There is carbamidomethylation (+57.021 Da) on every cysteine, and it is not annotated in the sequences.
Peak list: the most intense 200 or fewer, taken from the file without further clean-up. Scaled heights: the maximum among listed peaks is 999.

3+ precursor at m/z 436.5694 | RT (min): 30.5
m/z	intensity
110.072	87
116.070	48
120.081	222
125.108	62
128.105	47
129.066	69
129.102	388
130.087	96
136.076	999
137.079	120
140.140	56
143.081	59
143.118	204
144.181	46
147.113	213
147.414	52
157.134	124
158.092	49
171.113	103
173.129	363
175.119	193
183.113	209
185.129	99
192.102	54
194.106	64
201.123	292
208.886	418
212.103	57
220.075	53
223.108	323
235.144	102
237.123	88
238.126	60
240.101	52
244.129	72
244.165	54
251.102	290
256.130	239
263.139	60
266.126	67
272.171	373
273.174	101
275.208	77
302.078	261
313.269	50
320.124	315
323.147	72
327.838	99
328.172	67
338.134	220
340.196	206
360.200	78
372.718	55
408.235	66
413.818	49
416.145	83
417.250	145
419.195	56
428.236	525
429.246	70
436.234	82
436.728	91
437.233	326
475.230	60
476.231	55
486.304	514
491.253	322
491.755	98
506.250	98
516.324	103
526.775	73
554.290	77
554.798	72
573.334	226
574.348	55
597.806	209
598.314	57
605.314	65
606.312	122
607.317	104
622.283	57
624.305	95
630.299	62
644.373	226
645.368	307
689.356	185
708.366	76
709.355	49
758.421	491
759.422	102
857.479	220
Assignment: LSSYVNASPNKK [confident, 99%]
PTMs: none | Elemental formula: C57H94N16O19 | Monoisotopic mass: 1306.6881 Da | Share of listed intensity explained: 43% | Protein: Zinc metalloprotease (BSQ49_06720, A0A3Q8CKD5) | Measured neutral mass: 1306.686 Da | Residues the ladder does not order: S3-Y4, P9-N10
Ions assigned: 136.08 -> immonium Y; 486.30 -> y4+; 758.42 -> y7+; 129.10 -> y1-H2O+; 173.13 -> a2+; 320.12 -> internal SSY-H2O; 201.12 -> b2+; 256.13 -> internal ASP; 644.37 -> y6+; 573.33 -> y5+; 338.13 -> internal SSY; 857.48 -> y8+; 147.11 -> y1+; 183.11 -> b2-H2O+; 597.81 -> y11++; 340.20 -> internal PNK; 137.08 -> immonium Y M+1; 759.42 -> y7+ M+1; 235.14 -> y4-NH3++; 130.09 -> y1-NH3+; 275.21 -> y2+; 554.29 -> y10++; 429.25 -> y8++; 598.31 -> y11++ M+1

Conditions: Label-free proteomics of water kefir lactic acid bacteria (Lactobacillus nagelii and Lactobacillus hordei) grown alone or in co-culture with Saccharomyces cerevisiae, to predict metabolic exchange between bacteria and yeast. Cultures were grown in water kefir medium for 10 h in triplicate; this dataset holds a single-culture L. hordei run. Experimental condition: organism: Liquorilactobacillus hordei; strain: TMW 1.1822; material: whole culture cells; treatment: none (single culture); time: 10 hour; medium: water kefir medium. The protein sample was treated with trypsin for digestion. Instrument used: Q Exactive HF. Fragmentation used: HCD.